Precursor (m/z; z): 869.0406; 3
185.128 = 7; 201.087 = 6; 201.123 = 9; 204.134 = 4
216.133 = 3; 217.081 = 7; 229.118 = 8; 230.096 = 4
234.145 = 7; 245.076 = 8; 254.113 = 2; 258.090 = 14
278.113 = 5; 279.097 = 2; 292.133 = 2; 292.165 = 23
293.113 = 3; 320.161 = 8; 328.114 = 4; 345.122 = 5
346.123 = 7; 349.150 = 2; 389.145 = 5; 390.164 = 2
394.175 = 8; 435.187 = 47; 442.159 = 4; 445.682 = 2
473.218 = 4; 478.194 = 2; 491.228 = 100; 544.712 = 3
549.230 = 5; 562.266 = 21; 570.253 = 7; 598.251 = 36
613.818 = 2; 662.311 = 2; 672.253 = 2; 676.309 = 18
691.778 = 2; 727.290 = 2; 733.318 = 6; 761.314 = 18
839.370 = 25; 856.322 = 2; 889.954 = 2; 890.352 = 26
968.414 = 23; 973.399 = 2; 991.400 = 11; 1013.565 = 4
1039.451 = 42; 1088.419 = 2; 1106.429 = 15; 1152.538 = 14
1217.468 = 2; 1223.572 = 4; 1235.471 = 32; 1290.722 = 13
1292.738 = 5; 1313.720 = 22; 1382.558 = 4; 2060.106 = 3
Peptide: (cam)-VYDYYETDEFAIAEYNAPC(cam)SK
Assignment confidence: favoured
Interpreted peaks: int. AI 185.128 | int. AE 201.087 | y2-H2O 216.133 | int. TD 217.081 | int. PC(cam)-CO 230.096 | y2 234.145 | int. DE 245.076 | int. PC(cam) 258.090 | int. YN 278.113 | int. YD 279.097 | a2 292.165 | int. YE 293.113 | b2 320.161 | int. ETD-H2O 328.114 | int. PC(cam)S 345.122 | int. ETD 346.123 | int. YNA 349.150 | y3 394.175 | b3 435.187 | int. YDY 442.159 | y4-H2O 473.218 | int. AEYN 478.194 | y4 491.228 | y5 562.266 | a4 570.253 | b4 598.251 | y6 676.309 | a5 733.318 | b5 761.314 | y7 839.370 | b6 890.352 | y8 968.414 | b7-H2O 973.399 | b7 991.400 | y9 1039.451 | b8-H2O 1088.419 | b8 1106.429 | y10 1152.538 | b9-H2O 1217.468 | y11 1223.572 | b9 1235.471

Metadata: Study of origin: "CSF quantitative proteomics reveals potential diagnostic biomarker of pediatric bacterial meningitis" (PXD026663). The sample comes from Homo sapiens. Sample details: material: cerebrospinal fluid. Cleavage enzyme: trypsin. The instrument in this experiment was Q Exactive. Fragments with a clear isotope pattern were recalculated as singly charged ions.